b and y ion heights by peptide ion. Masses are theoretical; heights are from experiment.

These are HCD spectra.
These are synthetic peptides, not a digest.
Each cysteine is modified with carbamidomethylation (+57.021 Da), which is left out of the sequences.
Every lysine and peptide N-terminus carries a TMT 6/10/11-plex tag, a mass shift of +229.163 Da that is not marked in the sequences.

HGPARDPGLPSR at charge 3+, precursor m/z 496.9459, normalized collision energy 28
mz:175.119 | ab:32 | annotation:y1
mz:313.685 | ab:5 | annotation:y6(2+)
mz:359.204 | ab:11 | annotation:y3
mz:367.229 | ab:11 | annotation:b1
mz:374.724 | ab:11 | annotation:b5(2+)
mz:424.251 | ab:5 | annotation:b2
mz:432.238 | ab:95 | annotation:b6(2+)
mz:509.275 | ab:11 | annotation:b8(2+)
mz:561.804 | ab:16 | annotation:y11(2+)
mz:565.817 | ab:32 | annotation:b9(2+)
mz:626.362 | ab:100 | annotation:y6
mz:657.859 | ab:16 | annotation:b11(2+)
mz:741.389 | ab:5 | annotation:y7

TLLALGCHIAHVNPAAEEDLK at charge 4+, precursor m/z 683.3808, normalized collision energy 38
mz:245.184 | ab:2 | annotation:y2(2+)
mz:331.218 | ab:4 | annotation:b1
mz:376.276 | ab:79 | annotation:y1
mz:444.302 | ab:8 | annotation:b2
mz:472.938 | ab:22 | annotation:b11(3+)
mz:489.360 | ab:57 | annotation:y2
mz:505.960 | ab:7 | annotation:b12(3+)
mz:543.975 | ab:100 | annotation:b13(3+)
mz:548.313 | ab:29 | annotation:b8(2+)
mz:551.303 | ab:5 | annotation:y8(2+)
mz:557.386 | ab:12 | annotation:b3
mz:576.326 | ab:30 | annotation:b14(3+)
mz:600.005 | ab:9 | annotation:b15(3+)
mz:604.387 | ab:41 | annotation:y3
mz:604.855 | ab:21 | annotation:b9(2+)
mz:623.684 | ab:2 | annotation:b16(3+)
mz:628.423 | ab:24 | annotation:b4
mz:640.373 | ab:55 | annotation:b10(2+)
mz:708.903 | ab:49 | annotation:b11(2+)
mz:733.429 | ab:34 | annotation:y4
mz:741.507 | ab:6 | annotation:b5
mz:758.437 | ab:17 | annotation:b12(2+)
mz:798.529 | ab:6 | annotation:b6
mz:815.458 | ab:50 | annotation:b13(2+)
mz:862.472 | ab:28 | annotation:y5
mz:863.985 | ab:2 | annotation:b14(2+)
mz:899.503 | ab:6 | annotation:b15(2+)
mz:933.509 | ab:33 | annotation:y6
mz:935.022 | ab:3 | annotation:b16(2+)
mz:958.559 | ab:10 | annotation:b7
mz:1004.546 | ab:6 | annotation:y7
mz:1095.618 | ab:4 | annotation:b8
mz:1101.599 | ab:5 | annotation:y8
mz:1208.702 | ab:4 | annotation:b9
mz:1279.739 | ab:4 | annotation:b10

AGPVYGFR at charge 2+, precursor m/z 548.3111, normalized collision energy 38
mz:175.119 | ab:97 | annotation:y1
mz:301.207 | ab:44 | annotation:b1
mz:322.187 | ab:6 | annotation:y2
mz:358.229 | ab:46 | annotation:b2
mz:379.209 | ab:11 | annotation:y3
mz:455.282 | ab:8 | annotation:b3
mz:542.272 | ab:15 | annotation:y4
mz:554.350 | ab:100 | annotation:b4
mz:641.341 | ab:3 | annotation:y5
mz:717.413 | ab:32 | annotation:b5
mz:738.393 | ab:18 | annotation:y6
mz:774.435 | ab:68 | annotation:b6
mz:795.415 | ab:52 | annotation:y7
mz:921.503 | ab:20 | annotation:b7

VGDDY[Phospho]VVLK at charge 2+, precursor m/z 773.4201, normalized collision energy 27
mz:329.239 | ab:74 | annotation:b1
mz:376.276 | ab:100 | annotation:y1
mz:386.260 | ab:17 | annotation:b2
mz:489.360 | ab:39 | annotation:y2
mz:501.287 | ab:83 | annotation:b3
mz:588.428 | ab:17 | annotation:y3
mz:616.314 | ab:64 | annotation:b4
mz:687.497 | ab:8 | annotation:y4
mz:859.344 | ab:6 | annotation:b5
mz:930.526 | ab:35 | annotation:y5
mz:958.412 | ab:9 | annotation:b6
mz:1045.553 | ab:39 | annotation:y6
mz:1057.480 | ab:16 | annotation:b7
mz:1160.580 | ab:7 | annotation:y7
mz:1170.565 | ab:28 | annotation:b8
mz:1217.602 | ab:32 | annotation:y8

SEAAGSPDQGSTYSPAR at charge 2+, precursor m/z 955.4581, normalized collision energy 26
mz:175.119 | ab:9 | annotation:y1
mz:317.202 | ab:12 | annotation:b1
mz:343.209 | ab:9 | annotation:y3
mz:430.241 | ab:10 | annotation:y4
mz:446.245 | ab:28 | annotation:b2
mz:517.282 | ab:23 | annotation:b3
mz:588.319 | ab:33 | annotation:b4
mz:593.304 | ab:5 | annotation:y5
mz:645.341 | ab:13 | annotation:b5
mz:694.352 | ab:3 | annotation:y6
mz:732.373 | ab:45 | annotation:b6
mz:781.384 | ab:3 | annotation:y7
mz:838.405 | ab:8 | annotation:y8
mz:944.452 | ab:94 | annotation:b8
mz:966.464 | ab:100 | annotation:y9
mz:1072.511 | ab:8 | annotation:b9
mz:1081.491 | ab:2 | annotation:y10
mz:1129.532 | ab:4 | annotation:b10
mz:1178.544 | ab:41 | annotation:y11
mz:1216.564 | ab:4 | annotation:b11
mz:1265.576 | ab:12 | annotation:y12
mz:1317.612 | ab:5 | annotation:b12
mz:1322.597 | ab:29 | annotation:y13
mz:1393.634 | ab:18 | annotation:y14
mz:1464.671 | ab:20 | annotation:y15
mz:1480.675 | ab:8 | annotation:b13
mz:1567.707 | ab:10 | annotation:b14
mz:1593.714 | ab:7 | annotation:y16

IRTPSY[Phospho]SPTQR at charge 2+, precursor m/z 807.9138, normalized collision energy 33
mz:175.119 | ab:100 | annotation:y1
mz:303.178 | ab:41 | annotation:y2
mz:343.254 | ab:15 | annotation:b1
mz:499.355 | ab:51 | annotation:b2
mz:501.278 | ab:30 | annotation:y4
mz:588.310 | ab:16 | annotation:y5
mz:600.403 | ab:37 | annotation:b3
mz:636.790 | ab:19 | annotation:y10(2+)
mz:720.858 | ab:28 | annotation:b10(2+)
mz:1015.424 | ab:63 | annotation:y8
mz:1114.550 | ab:13 | annotation:b7
mz:1116.472 | ab:28 | annotation:y9
mz:1312.650 | ab:6 | annotation:b9
mz:1440.709 | ab:23 | annotation:b10

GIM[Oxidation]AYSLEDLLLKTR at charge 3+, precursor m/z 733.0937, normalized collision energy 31
mz:175.119 | ab:12 | annotation:y1
mz:276.167 | ab:5 | annotation:y2
mz:287.192 | ab:5 | annotation:b1
mz:317.216 | ab:2 | annotation:y3(2+)
mz:373.758 | ab:4 | annotation:y4(2+)
mz:400.276 | ab:10 | annotation:b2
mz:430.300 | ab:5 | annotation:y5(2+)
mz:486.842 | ab:100 | annotation:y6(2+)
mz:544.355 | ab:21 | annotation:y7(2+)
mz:547.311 | ab:4 | annotation:b3
mz:608.877 | ab:3 | annotation:y8(2+)
mz:618.348 | ab:8 | annotation:b4
mz:633.424 | ab:6 | annotation:y3
mz:665.419 | ab:5 | annotation:y9(2+)
mz:708.935 | ab:5 | annotation:y10(2+)
mz:746.509 | ab:8 | annotation:y4
mz:781.412 | ab:7 | annotation:b5
mz:790.466 | ab:5 | annotation:y11(2+)
mz:825.985 | ab:6 | annotation:y12(2+)
mz:859.593 | ab:6 | annotation:y5
mz:868.444 | ab:7 | annotation:b6
mz:899.503 | ab:4 | annotation:y13(2+)
mz:961.557 | ab:4 | annotation:b13(2+)
mz:972.677 | ab:4 | annotation:y6
mz:1012.081 | ab:5 | annotation:b14(2+)
mz:1087.704 | ab:5 | annotation:y7
mz:1110.570 | ab:4 | annotation:b8
mz:1216.746 | ab:4 | annotation:y8
mz:1225.597 | ab:17 | annotation:b9
mz:1329.830 | ab:2 | annotation:y9
mz:1338.681 | ab:2 | annotation:b10
mz:1416.862 | ab:2 | annotation:y10

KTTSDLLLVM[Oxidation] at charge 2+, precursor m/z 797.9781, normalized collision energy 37
mz:166.053 | ab:20 | annotation:y1
mz:265.122 | ab:13 | annotation:y2
mz:378.206 | ab:2 | annotation:y3
mz:496.295 | ab:100 | annotation:b5(2+)
mz:552.837 | ab:78 | annotation:b6(2+)
mz:587.428 | ab:4 | annotation:b1
mz:609.379 | ab:90 | annotation:b7(2+)
mz:665.921 | ab:24 | annotation:b8(2+)
mz:688.476 | ab:1 | annotation:b2
mz:715.455 | ab:2 | annotation:b9(2+)
mz:789.523 | ab:1 | annotation:b3
mz:876.555 | ab:1 | annotation:b4
mz:991.582 | ab:24 | annotation:b5
mz:1104.667 | ab:15 | annotation:b6
mz:1217.751 | ab:15 | annotation:b7
mz:1330.835 | ab:5 | annotation:b8

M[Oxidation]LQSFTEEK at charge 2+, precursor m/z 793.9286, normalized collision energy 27
mz:376.276 | ab:100 | annotation:y1
mz:377.206 | ab:67 | annotation:b1
mz:490.290 | ab:33 | annotation:b2
mz:505.318 | ab:67 | annotation:y2
mz:618.348 | ab:33 | annotation:b3
mz:735.409 | ab:33 | annotation:y4
mz:969.509 | ab:33 | annotation:y6
mz:1210.652 | ab:33 | annotation:y8

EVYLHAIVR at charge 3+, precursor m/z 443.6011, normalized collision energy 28
mz:175.119 | ab:12 | annotation:y1
mz:274.187 | ab:5 | annotation:y2
mz:298.187 | ab:81 | annotation:y5(2+)
mz:354.729 | ab:6 | annotation:y6(2+)
mz:359.213 | ab:5 | annotation:b1
mz:387.271 | ab:28 | annotation:y3
mz:436.247 | ab:49 | annotation:b5(2+)
mz:458.309 | ab:100 | annotation:y4
mz:471.766 | ab:20 | annotation:b6(2+)
mz:485.795 | ab:2 | annotation:y8(2+)
mz:528.308 | ab:4 | annotation:b7(2+)
mz:577.842 | ab:2 | annotation:b8(2+)
mz:595.367 | ab:31 | annotation:y5
mz:621.345 | ab:43 | annotation:b3
mz:708.452 | ab:3 | annotation:y6
mz:734.429 | ab:45 | annotation:b4

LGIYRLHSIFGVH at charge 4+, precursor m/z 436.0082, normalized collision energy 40
mz:156.077 | ab:100 | annotation:y1
mz:255.145 | ab:7 | annotation:y2
mz:312.167 | ab:10 | annotation:y3
mz:343.254 | ab:9 | annotation:b1
mz:361.561 | ab:2 | annotation:b7(3+)
mz:390.571 | ab:2 | annotation:b8(3+)
mz:400.276 | ab:21 | annotation:b2
mz:416.766 | ab:51 | annotation:b5(2+)
mz:459.235 | ab:21 | annotation:y4
mz:473.308 | ab:11 | annotation:b6(2+)
mz:513.360 | ab:11 | annotation:b3
mz:541.837 | ab:14 | annotation:b7(2+)
mz:572.319 | ab:4 | annotation:y5
mz:585.353 | ab:9 | annotation:b8(2+)
mz:641.895 | ab:2 | annotation:b9(2+)
mz:676.423 | ab:5 | annotation:b4
mz:945.608 | ab:1 | annotation:b6

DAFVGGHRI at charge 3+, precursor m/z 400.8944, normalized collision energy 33
mz:213.135 | ab:9 | annotation:y3(2+)
mz:241.645 | ab:7 | annotation:y4(2+)
mz:270.156 | ab:14 | annotation:y5(2+)
mz:288.203 | ab:5 | annotation:y2
mz:319.690 | ab:3 | annotation:y6(2+)
mz:345.197 | ab:16 | annotation:b1
mz:416.234 | ab:96 | annotation:b2
mz:425.262 | ab:7 | annotation:y3
mz:482.283 | ab:14 | annotation:y4
mz:539.305 | ab:100 | annotation:y5
mz:563.303 | ab:96 | annotation:b3
mz:638.373 | ab:10 | annotation:y6
mz:662.371 | ab:2 | annotation:b4

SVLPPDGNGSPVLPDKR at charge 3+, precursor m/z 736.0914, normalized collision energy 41
mz:175.119 | ab:24 | annotation:y1
mz:266.692 | ab:32 | annotation:y2(2+)
mz:317.202 | ab:46 | annotation:b1
mz:372.732 | ab:4 | annotation:y4(2+)
mz:416.271 | ab:78 | annotation:b2
mz:429.274 | ab:5 | annotation:y5(2+)
mz:527.335 | ab:13 | annotation:y7(2+)
mz:529.355 | ab:100 | annotation:b3
mz:532.377 | ab:53 | annotation:y2
mz:570.851 | ab:3 | annotation:y8(2+)
mz:599.361 | ab:3 | annotation:y9(2+)
mz:626.407 | ab:3 | annotation:b4
mz:647.404 | ab:2 | annotation:y3
mz:684.893 | ab:11 | annotation:y11(2+)
mz:742.407 | ab:3 | annotation:y12(2+)
mz:744.457 | ab:18 | annotation:y4
mz:790.933 | ab:9 | annotation:y13(2+)
mz:838.487 | ab:9 | annotation:b6
mz:839.460 | ab:13 | annotation:y14(2+)
mz:857.541 | ab:7 | annotation:y5
mz:895.509 | ab:4 | annotation:b7
mz:956.609 | ab:3 | annotation:y6
mz:1053.662 | ab:20 | annotation:y7
mz:1066.573 | ab:2 | annotation:b9
mz:1140.694 | ab:2 | annotation:y8
mz:1153.605 | ab:2 | annotation:b10
mz:1197.715 | ab:3 | annotation:y9
mz:1368.780 | ab:5 | annotation:y11
mz:1483.807 | ab:2 | annotation:y12
mz:1580.859 | ab:2 | annotation:y13